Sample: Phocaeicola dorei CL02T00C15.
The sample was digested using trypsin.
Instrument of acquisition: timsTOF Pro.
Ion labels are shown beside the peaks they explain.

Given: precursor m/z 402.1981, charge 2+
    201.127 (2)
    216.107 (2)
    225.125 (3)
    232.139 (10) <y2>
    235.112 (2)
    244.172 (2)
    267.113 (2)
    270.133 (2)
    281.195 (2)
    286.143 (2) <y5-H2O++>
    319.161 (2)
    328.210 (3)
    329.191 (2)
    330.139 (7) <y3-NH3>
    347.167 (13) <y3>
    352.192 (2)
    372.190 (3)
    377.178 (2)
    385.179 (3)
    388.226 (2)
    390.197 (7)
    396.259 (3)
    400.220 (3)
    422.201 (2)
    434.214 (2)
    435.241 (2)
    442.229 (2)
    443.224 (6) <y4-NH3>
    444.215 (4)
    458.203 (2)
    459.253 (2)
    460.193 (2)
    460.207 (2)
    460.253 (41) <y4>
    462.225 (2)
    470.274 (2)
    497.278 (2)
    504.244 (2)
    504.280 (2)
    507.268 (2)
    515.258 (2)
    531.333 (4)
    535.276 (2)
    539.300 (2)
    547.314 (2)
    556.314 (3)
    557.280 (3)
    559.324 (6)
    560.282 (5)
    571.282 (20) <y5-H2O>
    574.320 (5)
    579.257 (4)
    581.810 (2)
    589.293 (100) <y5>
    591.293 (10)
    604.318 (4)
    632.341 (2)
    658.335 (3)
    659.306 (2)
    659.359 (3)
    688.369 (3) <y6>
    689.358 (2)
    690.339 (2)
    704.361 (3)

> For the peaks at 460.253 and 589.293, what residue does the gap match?
The match is glutamate (E): gap 129.040, residue mass 129.043.

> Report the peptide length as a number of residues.
7 amino acid residues.

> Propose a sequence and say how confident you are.
DVELDGR
Estimated confidence: 0.99

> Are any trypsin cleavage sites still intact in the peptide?
The peptide contains none.

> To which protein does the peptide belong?
DUF3244 domain-containing protein (QNN11_20625, A0AA95HTX1), residues 37 to 43; number of other genes with the same peptide: 4.

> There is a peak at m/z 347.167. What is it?
m/z 347.167 is labelled y3, which refers to the last 3 residues (DGR), charge 1+.